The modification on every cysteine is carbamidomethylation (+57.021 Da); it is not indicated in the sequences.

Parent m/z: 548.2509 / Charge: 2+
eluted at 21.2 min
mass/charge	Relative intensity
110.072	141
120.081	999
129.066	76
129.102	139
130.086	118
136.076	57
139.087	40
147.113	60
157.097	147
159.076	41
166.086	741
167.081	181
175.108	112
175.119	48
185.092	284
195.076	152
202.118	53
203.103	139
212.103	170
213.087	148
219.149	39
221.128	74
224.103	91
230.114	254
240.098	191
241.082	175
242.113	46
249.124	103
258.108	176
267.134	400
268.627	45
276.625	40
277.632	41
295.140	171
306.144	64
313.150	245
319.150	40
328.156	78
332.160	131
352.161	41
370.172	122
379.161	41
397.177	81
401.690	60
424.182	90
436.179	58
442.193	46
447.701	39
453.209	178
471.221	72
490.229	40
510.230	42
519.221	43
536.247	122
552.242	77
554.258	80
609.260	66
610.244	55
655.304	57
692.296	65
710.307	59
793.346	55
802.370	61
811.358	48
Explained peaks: imm. F (120.081), y1+ (166.086), y2+ (267.134), PS internal (185.092), a2+ (230.114), PSQ internal (313.150), b2-H2O+ (240.098), PS-H2O internal (167.081), b2+ (258.108), b2-NH3+ (241.082), PSQ-H2O internal (295.140), PS-CO internal (157.097), TT internal (203.103), PSQG internal (370.172), TT-CO internal (175.108), y2-H2O+ (249.124), b4-H2O+ (424.182), b5-H2O+ (552.242), PSQGT internal (471.221), b6-H2O+ (609.260), b7-H2O+ (710.307), b6-NH3+ (610.244), b8-H2O+ (811.358), b4+ (442.193), GT internal (159.076)
Ranking:
* QEPSQGTTTF (confidence 85%)
* something unlisted (confidence 15%)
Modified residues: none
Calculated mass: 1094.4880 Da
Share of listed intensity explained: 63%
Backbone bonds with an ion: 4 of 9
Source protein: Immunoglobulin heavy constant alpha 1 (IGHA1, P01876)
Position in protein: 283-292
Measured neutral mass: 1094.487 Da
Cleavage: one end was not made by the enzyme
Stretches of unproven order: Q1-E2, P3-S4, Q5-T8

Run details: The specimen is from Homo sapiens. Recorded for this sample: material: sputum. The proteins had been digested by trypsin. Note that the instrument was Q Exactive HF.